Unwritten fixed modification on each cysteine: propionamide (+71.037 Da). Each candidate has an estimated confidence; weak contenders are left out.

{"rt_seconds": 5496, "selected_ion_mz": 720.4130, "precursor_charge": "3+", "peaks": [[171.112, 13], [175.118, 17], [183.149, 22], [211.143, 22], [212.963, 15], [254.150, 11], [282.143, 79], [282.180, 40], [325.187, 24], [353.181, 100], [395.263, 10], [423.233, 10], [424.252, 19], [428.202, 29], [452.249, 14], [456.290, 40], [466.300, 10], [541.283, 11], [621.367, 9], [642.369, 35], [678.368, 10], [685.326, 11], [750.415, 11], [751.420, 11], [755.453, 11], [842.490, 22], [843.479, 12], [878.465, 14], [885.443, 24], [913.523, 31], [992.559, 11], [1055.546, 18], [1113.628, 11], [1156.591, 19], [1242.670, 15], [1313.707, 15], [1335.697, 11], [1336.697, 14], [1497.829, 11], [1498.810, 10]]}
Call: (-17.03)-QAVAVPLALAETVASLWPALR, confident
Formula: C101H163N25O27
Calculated mass: 2158.2150 Da
Explained intensity: 70%
Protein's organism: Bos taurus
Residues whose order the peaks leave open: Q1-V3, P6-L7, A8-L9, T12-V13, P18-L20
Peak identities: 171.112: AV internal, 175.118: y1, 183.149: PL-CO internal, 211.143: PL internal, 254.150: a3, 282.143: b3, 282.180: PLA internal, 325.187: a4, 353.181: b4, 395.263: PLAL internal, 424.252: a5, 452.249: b5, 456.290: y4, 466.300: PLALA internal, 642.369: y5, 755.453: y6, 842.490: y7, 913.523: y8, 1113.628: y10, 1242.670: y11, 1313.707: y12, 1497.829: y14

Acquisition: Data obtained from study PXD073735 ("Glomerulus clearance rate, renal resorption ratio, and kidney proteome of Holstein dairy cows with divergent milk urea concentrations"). Biological source: Bos taurus. The sample: strain: German Holstein; material: kidney cortex and medulla; medium: total mixed ration, 15% crude protein. The proteins underwent trypsin digestion. MS/MS acquired on Q Exactive HF.